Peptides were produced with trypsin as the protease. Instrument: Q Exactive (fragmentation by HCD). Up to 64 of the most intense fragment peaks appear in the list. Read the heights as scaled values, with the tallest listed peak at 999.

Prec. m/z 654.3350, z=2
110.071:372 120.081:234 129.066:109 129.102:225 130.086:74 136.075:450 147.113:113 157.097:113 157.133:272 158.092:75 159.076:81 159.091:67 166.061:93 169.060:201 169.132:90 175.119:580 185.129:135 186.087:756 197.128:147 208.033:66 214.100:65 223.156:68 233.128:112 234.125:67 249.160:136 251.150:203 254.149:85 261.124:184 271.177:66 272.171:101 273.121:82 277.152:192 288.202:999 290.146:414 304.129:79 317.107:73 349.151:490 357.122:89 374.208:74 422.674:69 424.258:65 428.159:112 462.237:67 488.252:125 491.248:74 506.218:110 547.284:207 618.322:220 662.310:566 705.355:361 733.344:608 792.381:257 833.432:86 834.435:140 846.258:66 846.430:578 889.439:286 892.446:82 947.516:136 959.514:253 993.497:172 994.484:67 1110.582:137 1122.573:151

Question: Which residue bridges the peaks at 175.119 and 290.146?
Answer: Delta = 115.027; match: aspartate (D) (residue mass 115.027).

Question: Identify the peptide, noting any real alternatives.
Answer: GQYLLAGVTDDR - confident, 99%

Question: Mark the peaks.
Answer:
| m/z | ion |
|---|---|
| 129.066 | internal AG |
| 129.102 | internal GV-CO |
| 136.075 | immonium Y |
| 157.097 | internal GV |
| 157.133 | internal LA-CO |
| 158.092 | a2 |
| 169.060 | b2-NH3 |
| 175.119 | y1 |
| 185.129 | internal LA |
| 186.087 | b2 |
| 249.160 | internal YL-CO |
| 273.121 | y2-NH3 |
| 277.152 | internal YL |
| 290.146 | y2 |
| 349.151 | b3 |
| 462.237 | b4 |
| 506.218 | y4 |
| 662.310 | y6 |
| 733.344 | y7 |
| 846.430 | y8 |
| 959.514 | y9 |
| 1122.573 | y10 |

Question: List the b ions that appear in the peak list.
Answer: b2, b3 and b4.

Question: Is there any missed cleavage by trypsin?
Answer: None were missed.